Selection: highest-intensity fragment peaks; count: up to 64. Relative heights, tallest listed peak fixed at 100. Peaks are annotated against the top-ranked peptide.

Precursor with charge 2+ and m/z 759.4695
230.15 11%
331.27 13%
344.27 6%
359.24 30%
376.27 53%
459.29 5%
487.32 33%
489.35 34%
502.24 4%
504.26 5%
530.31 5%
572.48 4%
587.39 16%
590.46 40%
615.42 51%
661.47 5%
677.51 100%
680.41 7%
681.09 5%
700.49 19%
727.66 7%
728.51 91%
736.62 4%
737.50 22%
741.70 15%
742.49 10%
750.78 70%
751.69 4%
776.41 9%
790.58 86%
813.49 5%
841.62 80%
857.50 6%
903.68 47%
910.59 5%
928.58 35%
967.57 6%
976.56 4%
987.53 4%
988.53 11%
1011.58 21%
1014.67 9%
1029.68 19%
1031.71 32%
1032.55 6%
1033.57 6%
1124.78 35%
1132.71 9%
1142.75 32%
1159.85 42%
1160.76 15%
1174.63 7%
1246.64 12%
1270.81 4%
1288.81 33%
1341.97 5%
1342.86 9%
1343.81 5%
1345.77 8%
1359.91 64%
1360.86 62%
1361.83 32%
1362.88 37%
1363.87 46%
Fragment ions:
376.27	y1
489.35	y2
590.46	y3
677.51	y4
790.58	y5
903.68	y6
1031.71	y7
1159.85	y8
359.24	b1
487.32	b2
615.42	b3
728.51	b4
841.62	b5
928.58	b6
1029.68	b7
1142.75	b8
572.48	y3-H2O
1014.67	y7-NH3
910.59	b6-H2O
1011.58	b7-H2O
331.27	a1
459.29	a2
587.39	a3
700.49	a4
813.49	a5
750.78	prec-H2O 2+
1032.55	y7 iso1
1160.76	y8 iso1
Putative peptide: [TMT6plex]-EQQLLSTLK[TMT6plex] 99%
Modifications: a TMT 6/10/11-plex tag on the N-terminus and a TMT 6/10/11-plex tag on K9
Formula: C62[13C]8H122N14[15N]2O20
Intensity explained: 65%
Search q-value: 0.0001
Protein match: Chromosome-associated kinesin KIF4A (KIF4A, O95239)
Protein positions: 956-964
Species: Homo sapiens
Residues whose order the peaks leave open: none

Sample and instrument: Sample species: Homo sapiens. Sample details: run type: fraction series; strain: Jurkat; material: cells; health: T-cell acute lymphoblastic leukemia cell line; time: 4 hours; tmt channels: vehicle (DMSO) x3, ALV1 1 µM, ALV2 1 µM; fraction: 19. enzyme=trypsin. Peptides were fragmented with CID and the spectra were recorded on Orbitrap Fusion Lumos. Fragments were measured at unit resolution, so match them within 0.5 m/z.